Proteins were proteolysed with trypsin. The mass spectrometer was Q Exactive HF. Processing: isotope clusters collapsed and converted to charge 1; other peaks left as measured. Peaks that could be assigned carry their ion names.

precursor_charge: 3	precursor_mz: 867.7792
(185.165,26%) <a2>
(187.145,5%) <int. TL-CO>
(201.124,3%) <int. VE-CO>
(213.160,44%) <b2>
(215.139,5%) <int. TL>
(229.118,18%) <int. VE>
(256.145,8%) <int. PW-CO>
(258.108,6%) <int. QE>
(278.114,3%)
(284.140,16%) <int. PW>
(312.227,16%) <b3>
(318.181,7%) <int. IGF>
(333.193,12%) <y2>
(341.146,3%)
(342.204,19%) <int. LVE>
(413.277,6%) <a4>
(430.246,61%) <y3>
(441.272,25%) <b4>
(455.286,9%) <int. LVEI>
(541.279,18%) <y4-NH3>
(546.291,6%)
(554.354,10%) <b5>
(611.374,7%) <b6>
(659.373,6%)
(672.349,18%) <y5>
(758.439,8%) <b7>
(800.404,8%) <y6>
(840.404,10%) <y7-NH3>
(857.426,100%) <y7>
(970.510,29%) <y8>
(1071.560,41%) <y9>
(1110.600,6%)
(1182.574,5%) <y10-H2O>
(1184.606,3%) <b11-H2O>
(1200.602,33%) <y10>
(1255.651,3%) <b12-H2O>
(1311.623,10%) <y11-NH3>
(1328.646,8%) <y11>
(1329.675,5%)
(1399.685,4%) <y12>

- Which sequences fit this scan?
  VLVEIGFLDDTAQETLGQNQPWK
Certainty: 99%
Not ruled out: n/a

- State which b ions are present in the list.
  b2, b3, b4, b5, b6 and b7.

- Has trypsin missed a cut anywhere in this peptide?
  The peptide contains none.

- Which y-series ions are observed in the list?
  y2, y3, y5, y6, y7, y8, y9, y10, y11 and y12.